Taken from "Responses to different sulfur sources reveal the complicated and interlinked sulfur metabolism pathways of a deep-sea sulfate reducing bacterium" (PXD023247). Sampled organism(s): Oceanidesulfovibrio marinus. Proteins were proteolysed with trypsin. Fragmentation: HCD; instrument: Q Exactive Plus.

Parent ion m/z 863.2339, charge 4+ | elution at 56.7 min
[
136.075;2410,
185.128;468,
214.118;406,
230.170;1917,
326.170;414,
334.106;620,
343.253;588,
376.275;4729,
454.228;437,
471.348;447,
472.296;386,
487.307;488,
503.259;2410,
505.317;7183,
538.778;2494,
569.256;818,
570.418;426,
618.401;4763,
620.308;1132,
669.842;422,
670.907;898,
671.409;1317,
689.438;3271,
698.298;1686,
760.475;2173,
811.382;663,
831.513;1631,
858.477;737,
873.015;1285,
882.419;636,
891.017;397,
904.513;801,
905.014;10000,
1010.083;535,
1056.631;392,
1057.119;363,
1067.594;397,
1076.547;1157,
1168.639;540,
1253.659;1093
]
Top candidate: [TMT6plex]-LESLGEM[Oxidation]AYVLK[TMT6plex]PLDQDEIAAALEK[TMT6plex]
Confidence: 0.99
Not ruled out: -
Calculated mass: 3448.8984 Da
Error: +2.4 ppm
Intensity explained: 78%
Backbone bonds with an ion: 14 of 24
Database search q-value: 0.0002
From protein: Response regulator (DQK91_00740, A0A6P1ZPL4)
Protein positions: 93-117
Residues whose order the peaks leave open: S3-E6, M7-A8, Y9-K12, P13-L14, Q16-E18
Labelled peaks: 136.075 is immonium Y, 185.128 is int. IA, 214.118 is int. AAA, 230.170 is intact tag, 326.170 is int. PLD, 334.106 is int. GEM[Oxidation], 343.253 is b1, 376.275 is y1, 454.228 is int. PLDQ, 471.348 is int. LK[TMT6plex], 472.296 is b2, 487.307 is y2-H2O, 505.317 is y2, 569.256 is int. PLDQD, 570.418 is int. VLK[TMT6plex], 618.401 is y3, 689.438 is y4, 698.298 is int. PLDQDE, 760.475 is y5, 831.513 is y6, 858.477 is b6, 905.014 is b12++, 1010.083 is b14++, 1067.594 is b15++, 1076.547 is b8, 1253.659 is b18++